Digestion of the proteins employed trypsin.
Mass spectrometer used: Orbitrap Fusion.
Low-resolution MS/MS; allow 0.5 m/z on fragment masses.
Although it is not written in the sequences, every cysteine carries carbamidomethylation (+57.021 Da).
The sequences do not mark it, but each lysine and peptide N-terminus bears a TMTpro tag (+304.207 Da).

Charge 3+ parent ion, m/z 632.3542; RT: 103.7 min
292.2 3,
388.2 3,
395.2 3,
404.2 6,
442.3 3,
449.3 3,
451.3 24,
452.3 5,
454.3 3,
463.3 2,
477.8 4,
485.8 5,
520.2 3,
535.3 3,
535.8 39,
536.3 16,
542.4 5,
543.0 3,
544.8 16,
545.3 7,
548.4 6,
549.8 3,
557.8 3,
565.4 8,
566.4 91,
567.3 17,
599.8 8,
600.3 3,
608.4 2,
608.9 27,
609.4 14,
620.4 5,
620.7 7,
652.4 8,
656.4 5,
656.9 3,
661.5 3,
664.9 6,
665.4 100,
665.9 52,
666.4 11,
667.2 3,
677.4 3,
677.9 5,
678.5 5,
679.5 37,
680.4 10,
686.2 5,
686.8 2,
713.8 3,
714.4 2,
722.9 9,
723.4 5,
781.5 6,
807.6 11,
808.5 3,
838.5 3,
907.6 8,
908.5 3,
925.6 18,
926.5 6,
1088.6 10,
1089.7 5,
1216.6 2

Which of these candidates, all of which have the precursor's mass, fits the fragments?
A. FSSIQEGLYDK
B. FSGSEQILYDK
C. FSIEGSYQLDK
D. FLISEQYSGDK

C fits best. Matched b and y ions: 5 for A, 6 for B, 15 for C and 8 for D.

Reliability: confident
Fragment matches: y1 at 451.3 | b6++ at 463.3 | y5++ at 485.8 | b7-H2O++ at 535.8 | b7++ at 544.8 | y2-H2O at 548.4 | y7++ at 557.8 | y2 at 566.4 | y2 13C at 567.3 | b8++ at 608.9 | b3 at 652.4 | b9-H2O++ at 656.4 | y3-H2O at 661.5 | b9++ at 665.4 | y3 at 679.5 | y3 13C at 680.4 | b10++ or y10++ at 722.9 | b4 at 781.5 | y4 at 807.6 | y4 13C at 808.5 | b5 at 838.5 | b6 at 925.6 | b6 13C at 926.5 | b7 at 1088.6 | b7 13C at 1089.7 | b8 at 1216.6